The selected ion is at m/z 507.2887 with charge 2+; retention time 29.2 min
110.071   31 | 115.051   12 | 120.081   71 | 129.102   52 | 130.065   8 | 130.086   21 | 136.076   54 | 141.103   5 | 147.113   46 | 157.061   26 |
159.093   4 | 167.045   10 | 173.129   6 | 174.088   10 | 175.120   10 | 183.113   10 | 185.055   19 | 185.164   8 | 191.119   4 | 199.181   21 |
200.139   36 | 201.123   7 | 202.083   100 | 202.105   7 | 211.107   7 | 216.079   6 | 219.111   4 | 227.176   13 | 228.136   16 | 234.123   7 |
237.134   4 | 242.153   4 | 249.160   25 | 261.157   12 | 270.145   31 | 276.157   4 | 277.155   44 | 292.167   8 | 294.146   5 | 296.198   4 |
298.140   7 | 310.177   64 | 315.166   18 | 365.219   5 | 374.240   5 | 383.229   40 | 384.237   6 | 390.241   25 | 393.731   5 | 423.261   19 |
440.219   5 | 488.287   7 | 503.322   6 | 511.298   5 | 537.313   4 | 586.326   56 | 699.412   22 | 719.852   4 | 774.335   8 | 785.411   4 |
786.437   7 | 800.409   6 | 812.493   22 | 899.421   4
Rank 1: SNLIYLYK (medium); SNIIYIYK (very low)
The I/L forms fit the peaks equally well.
Observed mass: 1012.563 Da
Interpreted peaks for the leading candidate: 202.083 [b2], 310.177 [y2], 586.326 [y4], 136.076 [immonium Y], 129.102 [y1-H2O], 147.113 [y1], 277.155 [internal IY], 200.139 [internal NL-CO], 249.160 [internal IY-CO], 390.241 [internal LIY], 699.412 [y5], 812.493 [y6], 130.086 [y1-NH3], 199.181 [internal LI-CO], 185.055 [b2-NH3], 423.261 [y3], 315.166 [b3], 228.136 [internal NL], 227.176 [internal LI], 174.088 [a2], 292.167 [y2-H2O], 298.140 [b3-NH3], 503.322 [internal LIYL], 440.219 [internal YLY]

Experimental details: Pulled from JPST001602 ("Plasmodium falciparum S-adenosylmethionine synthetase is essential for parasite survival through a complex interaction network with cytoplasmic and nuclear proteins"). Conditions of this sample: organism: Plasmodium falciparum; strain: NF54; extract: streptavidin pull-down of biotinylated proteins; method: nanoLC-MS/MS Orbitrap Exploris 480 DDA positive mode. Proteins were subjected to digestion with trypsin. Fragmentation technique: HCD.